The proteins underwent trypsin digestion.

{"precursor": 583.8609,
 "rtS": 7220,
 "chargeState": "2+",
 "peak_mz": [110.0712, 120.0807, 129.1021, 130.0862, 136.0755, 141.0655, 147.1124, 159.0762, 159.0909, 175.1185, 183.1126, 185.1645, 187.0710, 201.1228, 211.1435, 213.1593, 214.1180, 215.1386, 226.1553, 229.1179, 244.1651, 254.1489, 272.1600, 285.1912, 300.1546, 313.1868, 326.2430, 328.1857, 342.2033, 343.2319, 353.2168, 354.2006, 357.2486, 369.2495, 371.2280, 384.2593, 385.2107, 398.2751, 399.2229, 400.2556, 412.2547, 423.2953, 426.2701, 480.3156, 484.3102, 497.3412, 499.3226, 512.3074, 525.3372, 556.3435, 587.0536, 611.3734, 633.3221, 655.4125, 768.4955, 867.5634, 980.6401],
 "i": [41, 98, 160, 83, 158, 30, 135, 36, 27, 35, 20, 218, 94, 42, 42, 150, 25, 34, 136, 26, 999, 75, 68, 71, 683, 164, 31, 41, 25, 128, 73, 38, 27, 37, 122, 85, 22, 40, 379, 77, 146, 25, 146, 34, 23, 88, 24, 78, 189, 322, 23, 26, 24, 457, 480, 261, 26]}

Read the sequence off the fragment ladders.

Taking the precursor at m/z 583.8609 with its charge of 2+, we get a neutral mass of 1165.707 Da.

y series (read from the C-terminus; start 19.018, water plus a proton):
y1 147.1124: +128.0946 = K
y2 244.1651: +97.0527 = P
y3 343.2319: +99.0668 = V
y4 400.2556: +57.0237 = G
y5 499.3226: +99.0670 = V
y6 556.3435: +57.0209 = G
y7 655.4125: +99.0690 = V
y8 768.4955: +113.0830 = L/I
y9 867.5634: +99.0679 = V
y10 980.6401: +113.0767 = L/I
Subtract the last y ion from the whole peptide (MH+): 186.07 = maybe W, or A + D, or E + G; order not shown

b ions, from the N-terminus, starting at a proton (1.007):
b(n) 187.0710: +186.0637 = maybe W, or A + D, or E + G; order not shown
b(n) 300.1546: +113.0836 = L/I
b(n) 399.2229: +99.0683 = V
b(n) 512.3074: +113.0845 = L/I
b(n) 611.3734: +99.0660 = V

Sequence with mass gaps: <186.0637>LVLVGVGVPK. I and L are not distinguished.

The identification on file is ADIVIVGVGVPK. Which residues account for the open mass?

AD accounts for the 186.0637 gap (calc. 186.064).
Peptide mass: 1165.707 Da (calculated).

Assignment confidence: 0.99
Ion assignments:
147.11  y1
244.17  y2
343.23  y3
400.26  y4
499.32  y5
556.34  y6
655.41  y7
768.50  y8
867.56  y9
980.64  y10
187.07  b2
300.15  b3
399.22  b4
512.31  b5
611.37  b6
129.10  y1-H2O
130.09  y1-NH3
226.16  y2-H2O
159.08  a2
272.16  a3
371.23  a4
484.31  a5
185.16  internal IV-CO
201.12  internal DI-CO
213.16  internal IV
214.12  internal GVG
229.12  internal DI
254.15  internal GVP
313.19  internal VGVG
326.24  internal IVI
328.19  internal DIV
353.22  internal VGVP
369.25  internal VIVG